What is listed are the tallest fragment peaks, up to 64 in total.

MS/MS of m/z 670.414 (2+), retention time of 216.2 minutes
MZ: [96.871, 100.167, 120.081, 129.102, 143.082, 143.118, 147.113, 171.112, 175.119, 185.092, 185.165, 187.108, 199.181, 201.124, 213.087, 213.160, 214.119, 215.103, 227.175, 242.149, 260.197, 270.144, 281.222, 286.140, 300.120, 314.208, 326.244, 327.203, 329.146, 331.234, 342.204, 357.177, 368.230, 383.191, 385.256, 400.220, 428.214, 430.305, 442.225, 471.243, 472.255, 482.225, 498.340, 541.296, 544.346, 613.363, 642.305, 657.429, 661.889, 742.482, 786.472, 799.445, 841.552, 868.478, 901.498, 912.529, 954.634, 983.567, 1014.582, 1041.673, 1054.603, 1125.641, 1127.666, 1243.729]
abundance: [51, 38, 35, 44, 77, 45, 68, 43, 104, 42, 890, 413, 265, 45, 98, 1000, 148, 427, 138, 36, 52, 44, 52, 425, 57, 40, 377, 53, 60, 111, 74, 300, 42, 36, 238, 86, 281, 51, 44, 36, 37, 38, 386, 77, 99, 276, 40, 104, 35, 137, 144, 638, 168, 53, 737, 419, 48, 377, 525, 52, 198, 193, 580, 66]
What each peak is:
b2	213.160
a2	185.165
y8	901.498
y10	1127.666
y9	1014.582
b3	326.244
LL-CO internal	199.181
NV internal	214.119
y7	786.472
LL internal	227.175
y3	331.234
y6	657.429
y5	544.346
LLD internal	342.204
y1	147.113
LNV internal	327.203
y2	260.197
y4	430.305
VA-CO internal	143.118
y1-H2O	129.102
VA internal	171.112
y3-NH3	314.208
LLDE internal	471.243
Likeliest peptide: LVLLDELNVALK, high, 99%
Molecular formula: C62H110N14O18 | Bond coverage: 10 of 11 | Measured neutral mass: 1338.813 Da
Another precursor seems to contribute: DVAAALWDLPLR (2+), giving y1 175.119, b2 215.103, b3 286.140, b4 357.177, y3 385.256, b5 428.214, y4 498.340, b6 541.296, y5 613.363, y6 799.445, y7 912.529, y8 983.567, y9 1054.603, y10 1125.641

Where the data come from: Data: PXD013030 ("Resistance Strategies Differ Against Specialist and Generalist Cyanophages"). Conditions of this sample: organism: Synechococcus; treatment: cyanophage infection. The protein sample was treated with trypsin for digestion. Instrument and fragmentation method: Q Exactive, HCD.